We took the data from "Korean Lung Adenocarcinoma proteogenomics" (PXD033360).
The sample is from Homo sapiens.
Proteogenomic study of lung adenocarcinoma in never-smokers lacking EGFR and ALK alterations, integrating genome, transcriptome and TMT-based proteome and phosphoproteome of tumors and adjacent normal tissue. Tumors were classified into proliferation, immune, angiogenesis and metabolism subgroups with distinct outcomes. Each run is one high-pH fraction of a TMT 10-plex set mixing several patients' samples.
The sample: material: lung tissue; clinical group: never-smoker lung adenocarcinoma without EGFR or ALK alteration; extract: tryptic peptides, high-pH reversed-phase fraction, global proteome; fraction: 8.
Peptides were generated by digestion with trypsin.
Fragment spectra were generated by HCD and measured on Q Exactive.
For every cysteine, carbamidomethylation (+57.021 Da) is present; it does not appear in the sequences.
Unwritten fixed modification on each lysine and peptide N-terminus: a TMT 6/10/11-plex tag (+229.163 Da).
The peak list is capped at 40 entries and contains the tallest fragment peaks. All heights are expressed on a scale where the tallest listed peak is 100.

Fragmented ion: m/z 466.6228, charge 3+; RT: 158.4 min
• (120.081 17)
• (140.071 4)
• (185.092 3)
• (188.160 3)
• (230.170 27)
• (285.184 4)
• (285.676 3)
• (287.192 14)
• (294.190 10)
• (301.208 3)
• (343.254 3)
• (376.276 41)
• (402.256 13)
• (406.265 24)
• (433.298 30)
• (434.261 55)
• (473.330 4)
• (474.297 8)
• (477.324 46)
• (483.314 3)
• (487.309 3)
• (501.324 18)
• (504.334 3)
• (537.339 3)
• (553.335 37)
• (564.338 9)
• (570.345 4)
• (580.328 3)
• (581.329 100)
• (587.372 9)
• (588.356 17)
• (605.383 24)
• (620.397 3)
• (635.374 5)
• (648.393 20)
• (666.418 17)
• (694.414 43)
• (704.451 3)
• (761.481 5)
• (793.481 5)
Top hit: GFFLVQTK
Conf.: 0.99
Modifications: only the fixed ones
Molecular formula: C62[13C]8H110N12[15N]2O15
Monoisotopic mass: 1396.8484 Da
Intensity explained: 77%
Backbone bonds with an ion: 7 of 7
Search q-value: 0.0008
Protein match: Protein XRP2 (RP2, O75695)
Residues: 261-268
Annotation: b3 = 581.329 | b2 = 434.261 | y2 = 477.324 | b4 = 694.414 | y1 = 376.276 | a3 = 553.335 | tag ion = 230.170 | y3 = 605.383 | a2 = 406.265 | immonium F = 120.081 | y3-NH3 = 588.356 | a4 = 666.418 | b1 = 287.192 | y3-H2O^2 = 294.190 | y3-H2O = 587.372 | y6-NH3^2 = 474.297 | b5 = 793.481 | y4 = 704.451